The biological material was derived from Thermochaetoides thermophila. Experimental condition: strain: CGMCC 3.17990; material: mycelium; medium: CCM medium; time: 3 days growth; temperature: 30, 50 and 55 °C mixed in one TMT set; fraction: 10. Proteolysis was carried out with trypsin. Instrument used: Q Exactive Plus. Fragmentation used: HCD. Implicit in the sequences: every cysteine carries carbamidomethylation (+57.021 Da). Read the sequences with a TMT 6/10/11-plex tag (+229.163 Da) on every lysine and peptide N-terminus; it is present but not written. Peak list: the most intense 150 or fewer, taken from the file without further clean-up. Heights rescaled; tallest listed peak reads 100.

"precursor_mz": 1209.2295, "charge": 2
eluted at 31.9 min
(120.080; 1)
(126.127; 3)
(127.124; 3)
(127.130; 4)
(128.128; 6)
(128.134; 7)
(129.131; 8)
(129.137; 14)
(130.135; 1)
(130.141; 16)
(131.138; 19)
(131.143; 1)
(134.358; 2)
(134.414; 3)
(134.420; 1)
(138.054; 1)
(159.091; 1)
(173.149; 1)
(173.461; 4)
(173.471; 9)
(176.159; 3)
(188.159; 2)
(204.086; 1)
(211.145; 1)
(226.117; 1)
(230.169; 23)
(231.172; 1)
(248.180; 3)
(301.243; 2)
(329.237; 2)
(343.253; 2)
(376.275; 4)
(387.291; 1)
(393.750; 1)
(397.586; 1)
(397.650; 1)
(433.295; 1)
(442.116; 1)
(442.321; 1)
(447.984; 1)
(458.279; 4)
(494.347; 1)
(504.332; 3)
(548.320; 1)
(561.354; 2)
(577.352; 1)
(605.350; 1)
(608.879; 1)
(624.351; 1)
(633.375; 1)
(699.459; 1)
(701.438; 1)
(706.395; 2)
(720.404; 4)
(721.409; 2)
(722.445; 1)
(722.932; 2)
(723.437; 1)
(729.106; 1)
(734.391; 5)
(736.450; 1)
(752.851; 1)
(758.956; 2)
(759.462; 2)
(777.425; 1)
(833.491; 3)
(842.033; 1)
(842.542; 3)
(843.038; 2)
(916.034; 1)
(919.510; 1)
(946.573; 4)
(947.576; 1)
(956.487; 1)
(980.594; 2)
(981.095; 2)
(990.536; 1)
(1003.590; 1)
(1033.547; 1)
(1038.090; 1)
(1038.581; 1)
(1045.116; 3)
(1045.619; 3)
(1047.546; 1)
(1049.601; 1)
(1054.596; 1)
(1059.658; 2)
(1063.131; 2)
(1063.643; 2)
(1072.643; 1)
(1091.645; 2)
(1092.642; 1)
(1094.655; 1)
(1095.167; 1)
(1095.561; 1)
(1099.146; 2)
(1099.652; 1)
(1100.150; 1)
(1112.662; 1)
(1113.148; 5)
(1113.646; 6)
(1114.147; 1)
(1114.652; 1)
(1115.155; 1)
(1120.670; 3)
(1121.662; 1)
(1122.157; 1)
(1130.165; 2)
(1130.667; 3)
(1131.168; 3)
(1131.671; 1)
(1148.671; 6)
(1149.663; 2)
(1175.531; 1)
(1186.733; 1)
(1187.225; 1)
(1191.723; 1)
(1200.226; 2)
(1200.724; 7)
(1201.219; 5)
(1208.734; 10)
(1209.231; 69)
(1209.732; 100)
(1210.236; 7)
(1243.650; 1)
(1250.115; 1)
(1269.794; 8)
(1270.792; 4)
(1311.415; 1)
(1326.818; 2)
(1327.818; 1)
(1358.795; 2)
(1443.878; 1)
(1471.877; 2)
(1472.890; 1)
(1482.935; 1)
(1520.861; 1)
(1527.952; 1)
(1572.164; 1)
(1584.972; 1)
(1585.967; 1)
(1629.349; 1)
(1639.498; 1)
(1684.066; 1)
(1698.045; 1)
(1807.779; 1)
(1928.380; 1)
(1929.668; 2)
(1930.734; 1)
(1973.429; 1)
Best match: no peptide assigned
Measured neutral mass: 2416.444 Da